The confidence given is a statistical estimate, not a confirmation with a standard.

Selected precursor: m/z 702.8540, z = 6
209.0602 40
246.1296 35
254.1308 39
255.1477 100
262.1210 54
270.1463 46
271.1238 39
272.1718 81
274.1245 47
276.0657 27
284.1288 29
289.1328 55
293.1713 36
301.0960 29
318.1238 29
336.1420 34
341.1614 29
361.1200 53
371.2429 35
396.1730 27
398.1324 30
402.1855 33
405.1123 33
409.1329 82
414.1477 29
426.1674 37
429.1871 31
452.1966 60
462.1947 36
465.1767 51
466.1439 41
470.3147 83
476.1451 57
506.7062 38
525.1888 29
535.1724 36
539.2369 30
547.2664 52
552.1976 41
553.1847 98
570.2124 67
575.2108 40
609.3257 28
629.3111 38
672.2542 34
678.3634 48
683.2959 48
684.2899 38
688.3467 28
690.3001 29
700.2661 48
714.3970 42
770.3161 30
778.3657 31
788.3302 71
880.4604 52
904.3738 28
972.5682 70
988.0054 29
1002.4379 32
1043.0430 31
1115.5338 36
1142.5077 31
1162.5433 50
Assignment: IIQC[+57.0215]HGSFATASC[+57.0215]LIC[+57.0215]KYKVDC[+57.0215]EAVRGDIFNQVVPR
Chance of being right: 60%
Other contenders: other, probability 40%
Observed mass: 4211.080 Da
Peak identities:
209.0602 40 unknown
246.1296 35 unknown
254.1308 39 unknown
255.1477 100 y2-NH3
262.1210 54 unknown
270.1463 46 unknown
271.1238 39 unknown
272.1718 81 y2
274.1245 47 unknown
276.0657 27 unknown
284.1288 29 unknown
289.1328 55 unknown
293.1713 36 unknown
301.0960 29 unknown
318.1238 29 unknown
336.1420 34 unknown
341.1614 29 unknown
361.1200 53 unknown
371.2429 35 y3
396.1730 27 unknown
398.1324 30 unknown
402.1855 33 unknown
405.1123 33 unknown
409.1329 82 unknown
414.1477 29 unknown
426.1674 37 unknown
429.1871 31 unknown
452.1966 60 unknown
462.1947 36 unknown
465.1767 51 unknown
466.1439 41 unknown
470.3147 83 y4
476.1451 57 unknown
506.7062 38 unknown
525.1888 29 unknown
535.1724 36 unknown
539.2369 30 unknown
547.2664 52 unknown
552.1976 41 unknown
553.1847 98 unknown
570.2124 67 unknown
575.2108 40 unknown
609.3257 28 unknown
629.3111 38 unknown
672.2542 34 unknown
678.3634 48 unknown
683.2959 48 unknown
684.2899 38 unknown
688.3467 28 unknown
690.3001 29 unknown
700.2661 48 unknown
714.3970 42 unknown
770.3161 30 unknown
778.3657 31 b7-H2O
788.3302 71 unknown
880.4604 52 y15(2+)
904.3738 28 unknown
972.5682 70 y8
988.0054 29 unknown
1002.4379 32 unknown
1043.0430 31 y18-NH3(2+)
1115.5338 36 b10
1142.5077 31 unknown
1162.5433 50 unknown

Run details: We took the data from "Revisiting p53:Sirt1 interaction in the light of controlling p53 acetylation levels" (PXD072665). The sample was sourced from Homo sapiens. Sample conditions: material: recombinant Sirt1; treatment: DSBU cross-linking; extract: AspN and trypsin digest. enzyme=trypsin.